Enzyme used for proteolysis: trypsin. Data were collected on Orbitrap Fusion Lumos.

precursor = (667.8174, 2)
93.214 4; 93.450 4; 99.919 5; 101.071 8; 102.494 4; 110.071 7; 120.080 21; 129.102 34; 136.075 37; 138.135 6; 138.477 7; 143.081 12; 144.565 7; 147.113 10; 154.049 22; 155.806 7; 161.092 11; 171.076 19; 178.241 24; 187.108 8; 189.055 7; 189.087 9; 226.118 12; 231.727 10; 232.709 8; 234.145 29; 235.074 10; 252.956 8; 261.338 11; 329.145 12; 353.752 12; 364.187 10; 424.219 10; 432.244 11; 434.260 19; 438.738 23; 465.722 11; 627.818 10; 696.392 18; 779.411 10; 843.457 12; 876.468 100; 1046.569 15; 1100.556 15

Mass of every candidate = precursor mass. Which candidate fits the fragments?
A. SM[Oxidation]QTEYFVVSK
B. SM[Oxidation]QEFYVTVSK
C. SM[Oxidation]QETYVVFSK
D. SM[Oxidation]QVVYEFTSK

B = SM[Oxidation]QEFYVTVSK. Matched b and y ions by option: 4 for A, 7 for B, 5 for C and 4 for D.

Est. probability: 99%
Peak annotations:
101.071  immonium Q
120.080  immonium F
129.102  y1-H2O
136.075  immonium Y
147.113  y1
171.076  b2-CH4SO
234.145  y2
235.074  b2
364.187  int YVT
434.260  y4
696.392  y6
843.457  y7
1100.556  y9